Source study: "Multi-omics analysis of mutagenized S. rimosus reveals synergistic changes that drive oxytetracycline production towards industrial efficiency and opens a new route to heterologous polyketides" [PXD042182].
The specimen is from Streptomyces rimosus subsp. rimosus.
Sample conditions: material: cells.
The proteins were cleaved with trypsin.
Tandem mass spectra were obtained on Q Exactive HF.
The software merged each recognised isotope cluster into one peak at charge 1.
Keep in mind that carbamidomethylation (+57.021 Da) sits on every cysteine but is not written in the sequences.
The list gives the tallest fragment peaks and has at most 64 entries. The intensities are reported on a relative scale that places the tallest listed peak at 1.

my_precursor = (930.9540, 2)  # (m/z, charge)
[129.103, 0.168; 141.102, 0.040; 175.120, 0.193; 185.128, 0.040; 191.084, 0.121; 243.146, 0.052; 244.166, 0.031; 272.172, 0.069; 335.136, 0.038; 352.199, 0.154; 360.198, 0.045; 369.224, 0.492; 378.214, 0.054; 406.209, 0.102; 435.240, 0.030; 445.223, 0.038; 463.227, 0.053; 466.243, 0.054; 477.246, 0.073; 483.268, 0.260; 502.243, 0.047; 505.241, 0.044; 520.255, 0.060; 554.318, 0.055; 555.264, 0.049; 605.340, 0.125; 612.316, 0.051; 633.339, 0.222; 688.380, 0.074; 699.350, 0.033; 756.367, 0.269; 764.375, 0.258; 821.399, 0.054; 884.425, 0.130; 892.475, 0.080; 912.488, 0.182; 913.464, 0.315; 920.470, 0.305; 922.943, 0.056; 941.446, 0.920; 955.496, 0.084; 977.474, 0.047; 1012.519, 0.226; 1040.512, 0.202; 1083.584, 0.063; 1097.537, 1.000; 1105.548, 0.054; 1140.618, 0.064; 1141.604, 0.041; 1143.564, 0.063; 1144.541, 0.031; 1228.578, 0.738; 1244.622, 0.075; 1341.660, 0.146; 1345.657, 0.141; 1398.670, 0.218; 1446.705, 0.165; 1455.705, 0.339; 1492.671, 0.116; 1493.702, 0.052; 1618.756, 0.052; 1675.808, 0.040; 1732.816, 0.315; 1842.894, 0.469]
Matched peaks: 1097.54 y11, 941.45 y9, 1228.58 y12, 369.22 y3, 1455.71 y15, 1732.82 y18, 920.47 b10, 756.37 y7, 483.27 y4, 764.38 b8, 633.34 b7, 1398.67 y14, 1040.51 y10, 175.12 y1, 352.20 y3-NH3, 1341.66 y13, 884.43 y8, 605.34 a7, 1492.67 b16, 406.21 b4, 892.48 a10, 272.17 y2, 520.26 b6, 1105.55 b12, 466.24 y4-NH3, 821.40 b9, 378.21 a4, 463.23 b5, 243.15 b3, 1618.76 y16, 612.32 y5, 502.24 b6-H2O, 1675.81 y17, 445.22 b5-H2O, 335.14 internal GGYG, 699.35 y6, 435.24 a5
Match: KGGYGGLMGVGQGSENPPR
P(correct): 99%
Lower-ranked matches: none
Modifications: none
Protein match: Probable cytosol aminopeptidase (pepA, A0ABY3Z7W7)
Protein positions: 238-256
Residues the ladder does not order: none